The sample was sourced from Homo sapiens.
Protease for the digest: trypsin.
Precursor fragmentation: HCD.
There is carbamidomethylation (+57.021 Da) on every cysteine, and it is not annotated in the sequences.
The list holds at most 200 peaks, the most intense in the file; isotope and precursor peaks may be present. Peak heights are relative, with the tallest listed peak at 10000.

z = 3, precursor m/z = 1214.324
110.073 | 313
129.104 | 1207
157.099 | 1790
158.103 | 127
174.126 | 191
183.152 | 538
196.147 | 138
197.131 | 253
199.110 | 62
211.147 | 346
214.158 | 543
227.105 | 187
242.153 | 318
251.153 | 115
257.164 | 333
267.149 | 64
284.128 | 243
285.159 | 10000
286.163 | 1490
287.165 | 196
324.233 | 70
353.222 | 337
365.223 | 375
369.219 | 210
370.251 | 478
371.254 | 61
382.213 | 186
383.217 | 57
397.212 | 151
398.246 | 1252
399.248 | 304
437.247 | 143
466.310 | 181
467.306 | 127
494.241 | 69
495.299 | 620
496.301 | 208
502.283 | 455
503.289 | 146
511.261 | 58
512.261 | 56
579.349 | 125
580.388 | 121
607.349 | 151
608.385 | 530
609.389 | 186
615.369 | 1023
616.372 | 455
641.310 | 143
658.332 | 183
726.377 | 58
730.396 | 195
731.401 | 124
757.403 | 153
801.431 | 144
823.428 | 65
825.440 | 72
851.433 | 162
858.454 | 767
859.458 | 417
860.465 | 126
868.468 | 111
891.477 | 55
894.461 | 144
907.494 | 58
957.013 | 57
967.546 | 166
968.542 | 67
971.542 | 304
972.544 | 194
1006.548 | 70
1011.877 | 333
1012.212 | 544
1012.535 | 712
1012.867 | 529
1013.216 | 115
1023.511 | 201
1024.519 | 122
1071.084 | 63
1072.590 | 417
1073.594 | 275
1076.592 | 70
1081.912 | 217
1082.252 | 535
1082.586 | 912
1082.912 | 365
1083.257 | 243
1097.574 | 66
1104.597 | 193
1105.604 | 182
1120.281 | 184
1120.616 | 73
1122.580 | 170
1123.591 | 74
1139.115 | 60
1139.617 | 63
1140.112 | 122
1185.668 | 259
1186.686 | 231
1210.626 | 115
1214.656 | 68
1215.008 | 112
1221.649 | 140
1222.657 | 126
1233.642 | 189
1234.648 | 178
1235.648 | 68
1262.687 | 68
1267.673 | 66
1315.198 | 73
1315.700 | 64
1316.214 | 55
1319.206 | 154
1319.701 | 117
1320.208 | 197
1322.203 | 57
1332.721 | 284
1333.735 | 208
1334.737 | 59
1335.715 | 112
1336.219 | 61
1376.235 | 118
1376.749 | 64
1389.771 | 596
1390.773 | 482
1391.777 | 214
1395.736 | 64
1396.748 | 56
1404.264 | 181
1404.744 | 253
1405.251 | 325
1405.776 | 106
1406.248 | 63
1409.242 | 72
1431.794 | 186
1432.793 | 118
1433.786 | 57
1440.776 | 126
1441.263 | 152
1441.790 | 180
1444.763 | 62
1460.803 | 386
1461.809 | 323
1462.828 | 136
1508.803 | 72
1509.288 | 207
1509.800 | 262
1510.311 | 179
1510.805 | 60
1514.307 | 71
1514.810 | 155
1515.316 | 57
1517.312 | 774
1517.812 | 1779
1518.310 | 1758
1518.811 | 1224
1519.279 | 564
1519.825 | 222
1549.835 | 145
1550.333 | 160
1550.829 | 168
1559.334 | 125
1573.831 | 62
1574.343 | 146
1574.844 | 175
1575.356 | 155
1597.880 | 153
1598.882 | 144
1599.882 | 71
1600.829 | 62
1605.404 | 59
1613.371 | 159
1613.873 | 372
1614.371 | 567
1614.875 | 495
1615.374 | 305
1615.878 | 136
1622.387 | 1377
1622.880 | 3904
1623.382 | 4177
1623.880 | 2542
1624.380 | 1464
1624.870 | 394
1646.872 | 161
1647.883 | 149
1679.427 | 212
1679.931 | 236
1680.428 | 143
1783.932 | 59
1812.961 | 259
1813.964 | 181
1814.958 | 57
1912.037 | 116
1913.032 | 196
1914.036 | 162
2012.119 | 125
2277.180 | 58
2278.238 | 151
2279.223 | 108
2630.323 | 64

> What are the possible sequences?
GVQIPLPEGINFVHEVVTNHAGFLTIGADLHFAK (prob. 0.99)

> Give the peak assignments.
110.073 -> imm. H, 129.104 -> a2, 157.099 -> b2, 158.103 -> b2 iso1, 183.152 -> internal-IP-CO, 199.110 -> internal-PE-CO, 211.147 -> internal-IP, 214.158 -> internal-QI-CO, 227.105 -> internal-PE, 242.153 -> internal-QI, 251.153 -> internal-LH, 257.164 -> a3, 267.149 -> b3-H2O, 284.128 -> internal-PEG, 285.159 -> b3, 286.163 -> b3 iso1, 287.165 -> b3 iso2, 324.233 -> internal-IPL, 365.223 -> y3, 370.251 -> a4, 371.254 -> a4 iso1, 397.212 -> internal-LPEG, 398.246 -> b4, 399.248 -> b4 iso1, 437.247 -> internal-PLPE, 467.306 -> a5, 495.299 -> b5, 496.301 -> b5 iso1, 502.283 -> y4, 503.289 -> y4 iso1, 511.261 -> internal-PEGIN, 580.388 -> a6, 607.349 -> internal-PLPEGI, 608.385 -> b6, 609.389 -> b6 iso1, 615.369 -> y5, 616.372 -> y5 iso1, 658.332 -> internal-PEGINF, 730.396 -> y6, 731.401 -> y6 iso1, 801.431 -> y7, 858.454 -> y8, 859.458 -> y8 iso1, 860.465 -> y8 iso2, 957.013 -> b18-NH3++, 971.542 -> y9, 972.544 -> y9 iso1, 1072.590 -> y10, 1073.594 -> y10 iso1, 1139.115 -> y21++, 1139.617 -> y21++ iso1, 1140.112 -> y21++ iso2, 1185.668 -> y11, 1319.206 -> y24++, 1319.701 -> y24++ iso1, 1320.208 -> y24++ iso2, 1335.715 -> b25++, 1336.219 -> b25++ iso1, 1389.771 -> y13, 1390.773 -> y13 iso1, 1391.777 -> y13 iso2, 1395.736 -> y26-NH3++, 1404.264 -> y26++, 1460.803 -> y14, 1461.809 -> y14 iso1, 1508.803 -> y28-NH3++, 1517.312 -> y28++, 1517.812 -> y28++ iso1, 1518.310 -> y28++ iso2, 1518.811 -> y28++ iso3, 1573.831 -> y29++, 1574.343 -> y29++ iso1, 1574.844 -> y29++ iso2, 1575.356 -> y29++ iso3, 1597.880 -> y15, 1598.882 -> y15 iso1, 1599.882 -> y15 iso2, 1613.371 -> y30-H2O++, 1613.873 -> b15-NH3, 1614.875 -> b15-NH3 iso1, 1615.878 -> b15-NH3 iso2, 1622.387 -> y30++, 1622.880 -> y30++ iso1, 1623.382 -> y30++ iso2, 1623.880 -> y30++ iso3, 1812.961 -> y17, 1813.964 -> y17 iso1, 1814.958 -> y17 iso2, 1912.037 -> y18, 1913.032 -> b18-NH3, 1914.036 -> b18-NH3 iso1, 2277.180 -> y21

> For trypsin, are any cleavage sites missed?
No.

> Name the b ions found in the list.
b2, b3, b4, b5, b6 and b25.

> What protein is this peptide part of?
Phospholipid transfer protein (PLTP, P55058), residues 433 to 466.